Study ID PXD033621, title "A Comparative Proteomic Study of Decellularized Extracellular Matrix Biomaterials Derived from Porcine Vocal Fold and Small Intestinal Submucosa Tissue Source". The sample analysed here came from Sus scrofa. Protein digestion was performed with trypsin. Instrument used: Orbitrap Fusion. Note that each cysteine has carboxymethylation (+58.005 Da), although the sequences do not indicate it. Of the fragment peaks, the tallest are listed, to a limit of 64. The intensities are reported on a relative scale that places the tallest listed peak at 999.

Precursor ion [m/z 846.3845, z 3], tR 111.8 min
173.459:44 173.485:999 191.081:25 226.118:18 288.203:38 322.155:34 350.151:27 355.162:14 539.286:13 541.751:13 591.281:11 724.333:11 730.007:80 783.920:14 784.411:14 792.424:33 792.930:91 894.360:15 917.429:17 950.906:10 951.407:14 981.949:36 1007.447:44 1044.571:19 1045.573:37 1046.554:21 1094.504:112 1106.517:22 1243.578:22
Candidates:
1. YWPQEAGEYAVHVLCNSEDIR	90%
Molecular formula: C112H161N29O37S
Monoisotopic mass: 2536.1329 Da
Mass error: -0.5 ppm
Bonds covered: 8 of 20
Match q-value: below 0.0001
Assignments:
- y19(2+), 1094.504
- y19(3+), 730.007
- y8, 1007.447
- y2, 288.203
- y17(2+), 981.949
- a2, 322.155
- b2, 350.151
- y10, 1243.578
- y9, 1106.517
- y16(2+), 917.429
- y7, 894.360
- int(PQE), 355.162
- b16-NH3(2+), 951.407